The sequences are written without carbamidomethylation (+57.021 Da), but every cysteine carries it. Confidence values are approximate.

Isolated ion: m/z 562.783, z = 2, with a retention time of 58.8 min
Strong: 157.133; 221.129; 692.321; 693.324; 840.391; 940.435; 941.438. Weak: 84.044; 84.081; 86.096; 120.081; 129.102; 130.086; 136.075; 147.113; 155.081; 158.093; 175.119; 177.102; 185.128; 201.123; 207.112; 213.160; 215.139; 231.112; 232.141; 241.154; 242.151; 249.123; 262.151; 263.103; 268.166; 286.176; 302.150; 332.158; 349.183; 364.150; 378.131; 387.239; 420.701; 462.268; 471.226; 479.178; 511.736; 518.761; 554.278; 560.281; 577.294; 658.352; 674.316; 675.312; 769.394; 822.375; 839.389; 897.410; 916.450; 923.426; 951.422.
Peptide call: AITFDDLSSR [0.99]
Chemical formula: C48H77N13O18 | Matched intensity: 55% | Measured neutral mass: 1123.551 Da | Order not fixed by the main ion series: A1-I2
Peak labels:
175.12	y1
262.15	y2
349.18	y3
462.27	y4
577.29	y5
692.32	y6
839.39	y7
940.44	y8
185.13	b2
286.18	b3
158.09	y1-NH3
332.16	y3-NH3
674.32	y6-H2O
268.17	b3-H2O
157.13	a2
201.12	LS internal
215.14	IT internal
221.13	TF-CO internal
231.11	TF-H2O internal
249.12	TF internal
263.10	FD internal
364.15	TFD internal
378.13	FDD internal
479.18	TFDD internal
86.10	Imm-L/I
120.08	Imm-F

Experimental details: organism=Lathyrus oleraceus. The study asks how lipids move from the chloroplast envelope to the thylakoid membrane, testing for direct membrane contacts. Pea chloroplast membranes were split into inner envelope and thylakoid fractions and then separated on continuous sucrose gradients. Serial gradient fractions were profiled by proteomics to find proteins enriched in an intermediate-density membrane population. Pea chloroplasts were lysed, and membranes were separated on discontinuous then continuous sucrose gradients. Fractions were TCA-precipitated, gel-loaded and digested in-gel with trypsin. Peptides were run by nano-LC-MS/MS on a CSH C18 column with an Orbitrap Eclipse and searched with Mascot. Recorded for this sample: material: chloroplast membrane fraction; extract: sucrose gradient membrane fraction, in-gel tryptic digest. Proteins were proteolysed with trypsin. Instrument for these spectra: Orbitrap Eclipse.